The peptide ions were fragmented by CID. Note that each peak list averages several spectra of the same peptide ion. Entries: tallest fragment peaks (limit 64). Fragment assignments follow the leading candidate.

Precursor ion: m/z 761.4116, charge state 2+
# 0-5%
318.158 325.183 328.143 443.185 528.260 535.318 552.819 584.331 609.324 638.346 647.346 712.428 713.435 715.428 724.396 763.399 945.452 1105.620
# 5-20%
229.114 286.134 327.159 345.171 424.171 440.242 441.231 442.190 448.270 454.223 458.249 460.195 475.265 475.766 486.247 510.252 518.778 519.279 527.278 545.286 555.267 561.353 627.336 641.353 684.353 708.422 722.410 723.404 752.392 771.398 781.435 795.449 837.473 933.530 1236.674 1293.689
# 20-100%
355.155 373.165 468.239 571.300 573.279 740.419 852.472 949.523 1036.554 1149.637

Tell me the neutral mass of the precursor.
Result 1520.809 Da; calc: (m/z − 1.00728) × 2.

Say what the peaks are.
| m/z | ion |
|---|---|
| 448.270 | y4 |
| 561.353 | y5 |
| 708.422 | y6 |
| 795.449 | y7 |
| 852.472 | y8 |
| 949.523 | y9 |
| 475.265 | y9(2+) |
| 1036.554 | y10 |
| 518.778 | y10(2+) |
| 1149.637 | y11 |
| 1236.674 | y12 |
| 1293.689 | y13 |
| 647.346 | y13(2+) |
| 229.114 | b2 |
| 286.134 | b3 |
| 373.165 | b4 |
| 486.247 | b5 |
| 573.279 | b6 |
| 638.346 | y13-H2O(2+) |
| 355.155 | b4-H2O |
| 468.239 | b5-H2O |
| 555.267 | b6-H2O |
| 345.171 | a4 |
| 458.249 | a5 |
| 545.286 | a6 |
| 752.392 | parent-H2O(2+) |
| 475.766 | y9(2+) iso1 |
| 519.279 | y10(2+) iso1 |

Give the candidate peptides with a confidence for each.
DLGSISPGSFLSITK
Probability correct: 0.99
Close rivals: -

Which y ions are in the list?
y4, y5, y6, y7, y8, y9, y10, y11, y12 and y13.

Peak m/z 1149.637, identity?
m/z 1149.637 corresponds to y11, i.e. the last 11 residues (ISPGSFLSITK), charge 1+.

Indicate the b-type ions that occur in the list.
b2, b3, b4, b5 and b6.